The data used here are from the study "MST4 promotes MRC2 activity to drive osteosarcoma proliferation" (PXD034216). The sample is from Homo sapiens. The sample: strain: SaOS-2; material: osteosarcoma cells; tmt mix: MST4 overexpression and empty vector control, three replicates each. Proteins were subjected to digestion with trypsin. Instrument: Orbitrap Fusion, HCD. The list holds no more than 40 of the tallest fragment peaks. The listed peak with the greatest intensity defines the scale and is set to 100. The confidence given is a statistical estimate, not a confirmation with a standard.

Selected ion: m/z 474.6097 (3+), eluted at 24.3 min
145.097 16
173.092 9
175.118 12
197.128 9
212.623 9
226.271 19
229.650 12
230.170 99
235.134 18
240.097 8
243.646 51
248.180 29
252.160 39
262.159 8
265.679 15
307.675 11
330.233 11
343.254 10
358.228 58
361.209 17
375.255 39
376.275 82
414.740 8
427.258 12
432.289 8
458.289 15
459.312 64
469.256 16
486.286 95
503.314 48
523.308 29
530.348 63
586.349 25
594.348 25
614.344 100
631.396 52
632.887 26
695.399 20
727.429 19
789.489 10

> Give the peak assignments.
145.097	internal TA-CO
173.092	internal TA
230.170	tag ion
262.159	y2++
330.233	a1+
358.228	b1+
376.275	y1+
458.289	a2+
459.312	y2-CH4SO+
469.256	b2-NH3+
486.286	b2+
523.308	y2+
530.348	y3-CH4SO+
586.349	a3+
594.348	y3+
614.344	b3+
631.396	y4-CH4SO+
695.399	y4+
727.429	b4+

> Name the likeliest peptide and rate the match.
[TMT6plex]-QQQLTAM[Oxidation]K[TMT6plex]
Confidence: firm
Next best: n/a

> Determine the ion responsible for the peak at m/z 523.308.
The ion at m/z 523.308 is y2+, corresponding to the last 2 residues (MK), charge 1+.

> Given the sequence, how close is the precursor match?
With a calculated m/z of 474.6111, the error comes to -2.9 ppm.